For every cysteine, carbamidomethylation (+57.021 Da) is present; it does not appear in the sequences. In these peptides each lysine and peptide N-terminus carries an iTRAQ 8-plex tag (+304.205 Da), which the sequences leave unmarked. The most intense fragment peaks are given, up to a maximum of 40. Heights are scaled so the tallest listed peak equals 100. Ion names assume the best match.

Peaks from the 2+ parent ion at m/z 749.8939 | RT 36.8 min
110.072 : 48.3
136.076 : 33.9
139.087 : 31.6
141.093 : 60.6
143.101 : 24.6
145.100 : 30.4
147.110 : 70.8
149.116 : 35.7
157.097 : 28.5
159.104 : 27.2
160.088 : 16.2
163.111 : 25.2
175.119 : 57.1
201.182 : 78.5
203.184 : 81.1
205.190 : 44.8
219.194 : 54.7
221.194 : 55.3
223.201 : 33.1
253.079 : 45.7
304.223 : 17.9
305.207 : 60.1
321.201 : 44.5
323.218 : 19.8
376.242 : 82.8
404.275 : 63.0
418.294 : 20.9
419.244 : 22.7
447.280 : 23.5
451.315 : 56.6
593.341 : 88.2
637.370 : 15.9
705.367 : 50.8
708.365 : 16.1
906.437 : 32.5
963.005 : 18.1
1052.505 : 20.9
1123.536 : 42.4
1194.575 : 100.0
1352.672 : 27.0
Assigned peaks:
  175.12 y1 +R
  593.34 y5
  708.37 y6 +D
  1052.51 y9 +NTE
  1123.54 y10 +A
  447.28 b2 +AA
  906.44 b6
First choice: AANTEDFLTGR 99%
Modified residues: only the fixed ones | Chemical formula: C57[13C]7H103N18[15N]O22 | Theoretical neutral mass: 1497.7730 Da | Error: +0.1 ppm | Bonds covered: 5 of 10 | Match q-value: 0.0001 | Protein: Xanthine dehydrogenase (C7M84_013571, A0A3R7NW33) | Residues: 462-472 | Protein's organism: Penaeus vannamei | Neutral mass: 1497.773 Da

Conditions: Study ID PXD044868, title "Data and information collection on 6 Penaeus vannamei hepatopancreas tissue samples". Sample source (organism): Penaeus vannamei. Sample conditions: material: hepatopancreas; treatment: white spot syndrome virus infection; time: 12 h post infection. Digested with trypsin. Acquisition was done on Q Exactive HF.